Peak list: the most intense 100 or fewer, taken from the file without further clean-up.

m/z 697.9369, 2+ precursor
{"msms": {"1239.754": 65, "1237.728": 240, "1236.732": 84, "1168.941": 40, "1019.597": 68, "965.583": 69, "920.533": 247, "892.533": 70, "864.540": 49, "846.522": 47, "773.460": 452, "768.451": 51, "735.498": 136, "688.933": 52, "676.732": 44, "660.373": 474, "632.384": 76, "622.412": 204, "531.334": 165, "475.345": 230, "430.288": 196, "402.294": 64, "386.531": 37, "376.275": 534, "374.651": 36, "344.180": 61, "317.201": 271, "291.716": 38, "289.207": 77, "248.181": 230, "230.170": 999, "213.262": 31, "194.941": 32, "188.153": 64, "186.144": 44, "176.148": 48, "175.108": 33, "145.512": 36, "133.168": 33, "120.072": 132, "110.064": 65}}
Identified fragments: 376.275 y1 +K(+229.16), 475.345 y2 +V, 622.412 y3 +F, 735.498 y4 +L, 864.540 y5 +E, 965.583 y6 +T, 317.201 b1 +(+229.16)-S, 430.288 b2 +L, 531.334 b3 +T, 660.373 b4 +E, 773.460 b5 +L, 920.533 b6 +F, 1019.597 b7 +V, 846.522 y5-H2O, 289.207 a1, 402.294 a2, 632.384 a4, 892.533 a6, 688.933 parent-H2O^2, 344.180 LTE internal, 230.170 intact tag
Suggested sequence: (+229.16)-SLTELFVK(+229.16) (high, 99%)
PTMs: a TMT 6/10/11-plex tag on the N-terminus and a TMT 6/10/11-plex tag on K8; Chemical formula: C60[13C]8H113N11[15N]2O17; Calculated monoisotopic mass: 1393.8586 Da; Error: +0.4 ppm; Share of listed intensity explained: 77%; Backbone bonds with an ion: 7 of 7; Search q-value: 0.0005; Protein: CCA tRNA nucleotidyltransferase 1, mitochondrial (TRNT1, Q96Q11); Species: Homo sapiens; Residues whose order the peaks leave open: none

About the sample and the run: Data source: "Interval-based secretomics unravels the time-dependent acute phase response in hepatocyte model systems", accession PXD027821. The sample was prepared from Homo sapiens. Conditions of this sample: material: secretome (cell culture supernatant). The digesting enzyme was trypsin. The peptides were measured on Q Exactive.